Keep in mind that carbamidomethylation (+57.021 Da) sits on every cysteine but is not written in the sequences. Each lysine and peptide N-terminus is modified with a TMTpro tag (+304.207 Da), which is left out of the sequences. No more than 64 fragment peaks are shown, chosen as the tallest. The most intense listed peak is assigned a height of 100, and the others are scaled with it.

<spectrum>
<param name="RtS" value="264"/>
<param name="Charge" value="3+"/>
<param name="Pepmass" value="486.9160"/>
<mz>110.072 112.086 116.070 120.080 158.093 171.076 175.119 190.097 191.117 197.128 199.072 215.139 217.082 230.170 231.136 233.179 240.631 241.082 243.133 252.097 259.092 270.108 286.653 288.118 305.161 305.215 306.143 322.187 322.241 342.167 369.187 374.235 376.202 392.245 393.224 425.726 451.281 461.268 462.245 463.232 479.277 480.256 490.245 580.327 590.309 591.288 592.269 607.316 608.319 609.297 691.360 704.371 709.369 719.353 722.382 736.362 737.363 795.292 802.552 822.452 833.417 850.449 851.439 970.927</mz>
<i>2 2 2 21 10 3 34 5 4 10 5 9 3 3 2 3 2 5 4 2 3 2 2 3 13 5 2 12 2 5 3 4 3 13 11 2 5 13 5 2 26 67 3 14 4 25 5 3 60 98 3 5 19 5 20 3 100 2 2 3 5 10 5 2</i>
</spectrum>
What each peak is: y1 +R 175.119; y2 +F 322.187; y3 +A 393.224; y4 +S 480.256; y4^2 240.631; y5 +E 609.297; y6 +I 722.382; b1 +S 392.245; b2 +S 479.277; b3 +E 608.319; b4 +E 737.363; b5 +I 850.449; y1-NH3 158.093; y2-NH3 305.161; y4-H2O 462.245; y4-NH3 463.232; y5-H2O 591.288; y5-NH3 592.269; y6-H2O 704.371; y7-H2O 833.417; b2-H2O 461.268; b3-H2O 590.309; b4-H2O 719.353; a2 451.281; a3 580.327; a4 709.369; a5 822.452; internal SE-H2O 199.072; internal EI-CO 215.139; internal SE 217.082; internal EE-H2O 241.082; internal EI 243.133; internal EE 259.092; internal ESA-H2O 270.108; internal ESA 288.118; internal SAF 306.143; imm R-NH3 112.086; imm F 120.080; cleaved tag 305.215
Candidate: SSEEIESAFR, 0.99
Modifications: only the fixed ones | Chemical formula: C56[13C]7H100N14[15N]2O23 | Theoretical neutral mass: 1457.7323 Da | Mass error: -4.2 ppm | Cleavages seen: 9 of 9 | From protein: Spectrin alpha chain, non-erythrocytic 1 (SPTAN1, Q13813) | Protein's organism: Homo sapiens | Precursor neutral mass: 1457.726 Da | Order not fixed by the main ion series: none

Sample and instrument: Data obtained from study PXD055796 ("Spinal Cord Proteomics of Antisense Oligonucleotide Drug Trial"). Sample from Homo sapiens. Recorded for this sample: run type: fraction series; material: spinal cord tissue; extract: high-pH reversed-phase peptide fraction; fraction: 43. Digest: trypsin. The measurements used Orbitrap Astral as the mass spectrometer and HCD for fragmentation.